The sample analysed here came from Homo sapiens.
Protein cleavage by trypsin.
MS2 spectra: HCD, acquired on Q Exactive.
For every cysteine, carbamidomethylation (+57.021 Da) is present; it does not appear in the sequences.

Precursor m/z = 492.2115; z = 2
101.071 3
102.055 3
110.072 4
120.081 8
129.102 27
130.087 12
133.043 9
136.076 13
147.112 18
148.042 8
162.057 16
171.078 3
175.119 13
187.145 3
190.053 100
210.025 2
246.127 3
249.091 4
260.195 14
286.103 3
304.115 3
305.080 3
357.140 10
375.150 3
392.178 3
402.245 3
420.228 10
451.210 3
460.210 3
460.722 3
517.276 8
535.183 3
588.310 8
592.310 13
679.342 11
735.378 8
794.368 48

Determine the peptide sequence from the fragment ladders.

The precursor, m/z 492.2115 with charge state 2+, has neutral mass 982.408 Da.

y fragments, read from the C-terminus, starting with one water and one proton (19.018):
y1 147.112: +128.094 = K
y2 260.195: +113.083 = L/I
y3 420.228: +160.033 = C(+57.02)
y5 592.310: +172.082 = a gap that fits A + T (order open)
y6 679.342: +87.032 = S
y7 794.368: +115.026 = D
Final y -> MH+: 189.05 = M(+15.99) with the terminal +42.01

b series, read from the N-terminus, beginning at a proton (1.007):
b1 190.053: +189.046 = M(+15.99) with the terminal +42.01
b2 305.080: +115.027 = D

From these steps alone: (ac)-M(ox)DS{172.082}CLK. Read L as L or I.

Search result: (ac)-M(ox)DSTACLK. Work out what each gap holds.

- TA: calculated 172.085, observed 172.082
Calculated mass 982.410 Da; observed 982.408 Da.

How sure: very high
Peak assignments: 129.102: y1-18, 130.087: y1-17, 133.043: imm(C(cam)), 147.112: y1, 162.057: a1, 190.053: b1, 260.195: y2, 286.103: DST-18 internal, 304.115: DST internal, 305.080: b2, 375.150: DSTA internal, 420.228: y3, 460.210: precursor-64^2+, 592.310: y5, 679.342: y6, 794.368: y7